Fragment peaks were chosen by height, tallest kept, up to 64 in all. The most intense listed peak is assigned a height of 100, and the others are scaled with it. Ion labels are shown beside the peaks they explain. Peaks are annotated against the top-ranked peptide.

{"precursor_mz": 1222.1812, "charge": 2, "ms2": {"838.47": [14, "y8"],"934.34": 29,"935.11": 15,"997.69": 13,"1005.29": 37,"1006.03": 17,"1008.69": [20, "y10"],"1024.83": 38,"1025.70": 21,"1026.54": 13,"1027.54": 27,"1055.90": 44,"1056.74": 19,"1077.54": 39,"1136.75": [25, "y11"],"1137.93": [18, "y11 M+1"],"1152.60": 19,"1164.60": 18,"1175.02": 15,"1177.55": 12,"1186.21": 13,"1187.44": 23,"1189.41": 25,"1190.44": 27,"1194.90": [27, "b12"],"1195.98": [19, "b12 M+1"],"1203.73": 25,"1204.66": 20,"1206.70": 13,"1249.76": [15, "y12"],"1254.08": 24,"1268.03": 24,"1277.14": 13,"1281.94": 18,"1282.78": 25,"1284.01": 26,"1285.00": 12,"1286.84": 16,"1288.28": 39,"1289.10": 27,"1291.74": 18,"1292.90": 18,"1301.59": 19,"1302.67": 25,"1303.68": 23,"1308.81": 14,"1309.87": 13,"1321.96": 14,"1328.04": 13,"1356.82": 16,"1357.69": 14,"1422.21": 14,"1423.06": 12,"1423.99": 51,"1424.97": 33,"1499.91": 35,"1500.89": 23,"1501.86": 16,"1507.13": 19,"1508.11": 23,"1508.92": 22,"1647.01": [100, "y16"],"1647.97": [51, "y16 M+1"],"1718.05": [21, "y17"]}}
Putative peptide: LLGLLDTAPDNAIQGLEAGPLPVR
Match probability: 0.90
Alternative assignments: none
Modified residues: none
Molecular formula: C109H183N29O34
Explained intensity: 21%
Protein: Peptidase M11 gametolysin domain-containing protein (CHLRE_17g708450v5, A0A2K3CPF9)
Protein positions: 608-631

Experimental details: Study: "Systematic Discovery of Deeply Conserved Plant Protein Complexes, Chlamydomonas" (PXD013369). Sample origin: Chlamydomonas reinhardtii. Recorded for this sample: run type: fraction series; strain: UTEX 2337 (cell wall-less); material: whole cells; extract: nuclear extract (CelLytic PN kit); method: size exclusion fractionation (BioSep-SEC-s4000), Orbitrap Fusion; fraction: 27. For digestion, trypsin was used. The fragment scans are low resolution (about ±0.5 m/z).